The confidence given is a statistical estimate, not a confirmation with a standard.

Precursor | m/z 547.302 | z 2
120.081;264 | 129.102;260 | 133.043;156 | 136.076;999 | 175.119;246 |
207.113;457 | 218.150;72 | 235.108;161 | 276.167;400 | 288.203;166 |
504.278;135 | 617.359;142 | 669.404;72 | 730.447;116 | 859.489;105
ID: AYELLSELR - very high
Intensity explained: 67% | Bond coverage: 6 of 8 | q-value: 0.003 | Measured neutral mass: 1092.589 Da | Residues the ladder does not order: A1-Y2, S6-E7
Ions assigned:
120.081;264 none | 129.102;260 none | 133.043;156 none | 136.076;999 immonium Y | 175.119;246 y1 |
207.113;457 a2 | 218.150;72 none | 235.108;161 b2 | 276.167;400 none | 288.203;166 y2 |
504.278;135 y4 | 617.359;142 y5 | 669.404;72 none | 730.447;116 y6 | 859.489;105 y7

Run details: Proteins were proteolysed with trypsin. Instrument used: Q Exactive.